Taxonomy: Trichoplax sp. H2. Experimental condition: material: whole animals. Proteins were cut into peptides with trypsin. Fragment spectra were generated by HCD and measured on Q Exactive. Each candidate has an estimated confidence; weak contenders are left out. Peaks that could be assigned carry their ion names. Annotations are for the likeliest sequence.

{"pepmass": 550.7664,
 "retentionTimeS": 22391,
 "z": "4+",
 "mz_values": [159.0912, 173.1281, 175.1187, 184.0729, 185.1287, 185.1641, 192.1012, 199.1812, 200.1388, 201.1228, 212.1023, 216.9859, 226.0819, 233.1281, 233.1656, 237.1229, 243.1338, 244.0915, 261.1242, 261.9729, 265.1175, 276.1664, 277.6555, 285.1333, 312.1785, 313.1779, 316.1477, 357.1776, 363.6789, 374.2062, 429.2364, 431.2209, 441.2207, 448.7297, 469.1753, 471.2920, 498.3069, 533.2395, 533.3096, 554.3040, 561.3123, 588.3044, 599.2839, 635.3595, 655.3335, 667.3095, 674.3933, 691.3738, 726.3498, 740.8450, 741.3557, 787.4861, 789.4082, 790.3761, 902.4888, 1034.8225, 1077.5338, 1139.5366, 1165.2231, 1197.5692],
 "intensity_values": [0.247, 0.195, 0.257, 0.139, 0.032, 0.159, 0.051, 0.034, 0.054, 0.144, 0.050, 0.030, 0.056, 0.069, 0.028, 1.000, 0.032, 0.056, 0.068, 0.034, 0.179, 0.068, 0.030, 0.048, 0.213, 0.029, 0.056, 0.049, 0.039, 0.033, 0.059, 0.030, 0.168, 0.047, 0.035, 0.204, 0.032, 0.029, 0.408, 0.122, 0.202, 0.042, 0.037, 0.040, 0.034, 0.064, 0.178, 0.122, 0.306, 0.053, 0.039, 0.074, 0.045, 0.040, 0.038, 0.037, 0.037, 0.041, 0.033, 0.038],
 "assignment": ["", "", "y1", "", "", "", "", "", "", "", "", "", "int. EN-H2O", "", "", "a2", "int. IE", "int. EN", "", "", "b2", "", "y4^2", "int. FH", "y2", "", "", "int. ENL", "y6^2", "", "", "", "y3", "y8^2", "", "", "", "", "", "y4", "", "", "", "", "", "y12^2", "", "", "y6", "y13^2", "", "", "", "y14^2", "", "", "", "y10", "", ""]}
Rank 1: TYENLVFHGQDGLGDIEHR (high)
Mods: none
Chemical formula: C96H142N28O32
Calculated monoisotopic mass: 2199.0345 Da
Order taken from the database: T1-Y2, E3-L5, H8-G9, Q10-D11, G12-L13, G14-D15